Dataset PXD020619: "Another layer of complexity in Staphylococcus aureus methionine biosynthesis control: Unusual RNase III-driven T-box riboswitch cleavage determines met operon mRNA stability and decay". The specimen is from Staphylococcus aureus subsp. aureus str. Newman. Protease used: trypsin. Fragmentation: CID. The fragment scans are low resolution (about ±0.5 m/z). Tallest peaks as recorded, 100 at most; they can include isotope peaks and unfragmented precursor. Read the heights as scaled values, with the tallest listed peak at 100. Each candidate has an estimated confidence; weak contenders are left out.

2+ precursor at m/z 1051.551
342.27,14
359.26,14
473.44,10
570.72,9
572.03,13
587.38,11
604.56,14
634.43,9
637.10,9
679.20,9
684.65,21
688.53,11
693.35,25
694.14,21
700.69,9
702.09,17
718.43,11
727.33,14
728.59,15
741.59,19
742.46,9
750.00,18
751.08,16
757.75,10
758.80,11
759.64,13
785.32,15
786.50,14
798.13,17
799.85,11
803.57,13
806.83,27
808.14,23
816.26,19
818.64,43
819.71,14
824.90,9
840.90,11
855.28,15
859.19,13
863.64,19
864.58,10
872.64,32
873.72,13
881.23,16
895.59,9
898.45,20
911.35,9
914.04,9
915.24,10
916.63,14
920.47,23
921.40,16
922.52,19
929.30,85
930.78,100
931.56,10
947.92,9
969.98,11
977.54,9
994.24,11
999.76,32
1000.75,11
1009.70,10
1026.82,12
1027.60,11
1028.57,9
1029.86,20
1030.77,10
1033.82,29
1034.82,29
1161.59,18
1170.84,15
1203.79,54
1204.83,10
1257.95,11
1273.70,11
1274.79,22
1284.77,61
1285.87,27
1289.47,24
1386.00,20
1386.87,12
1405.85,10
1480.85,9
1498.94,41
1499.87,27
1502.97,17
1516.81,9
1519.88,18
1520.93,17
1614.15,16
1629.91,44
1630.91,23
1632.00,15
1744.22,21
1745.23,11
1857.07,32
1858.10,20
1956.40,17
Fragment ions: 359.26 y3 +IVK, 473.44 y4 +N, 604.56 y5 +M, 818.64 y7 +TI, 1203.79 y10 +RND, 1405.85 y12 +SD, 1519.88 y14 +GG, 881.23 y16++ +IQ, 930.78 y17++ +V, 342.27 b3 +IEV, 1284.77 b12, 1498.94 b14 +TI, 1629.91 b15 +M, 872.64 b16++ +N, 1857.07 b17 +I, 929.30 b17++, 916.63 y8-NH3, 1480.85 b14-H2O, 819.71 y7 isotope, 1204.83 y10 isotope, 1285.87 b12 isotope, 1499.87 b14 isotope, 1520.93 y14 isotope, 1858.10 b17 isotope
Peptide call: IEVIQGGSDRNDTIMNIVK 0.99
Modifications: none
Share of listed intensity explained: 39%
Protein match: Ribitol-5-phosphate cytidylyltransferase 1 (tarI1, Q99WW8)
Species: Staphylococcus aureus
Order not fixed by the main ion series: I1-E2, I4-Q5, S8-D9, R10-D12, T13-I14, V18-K19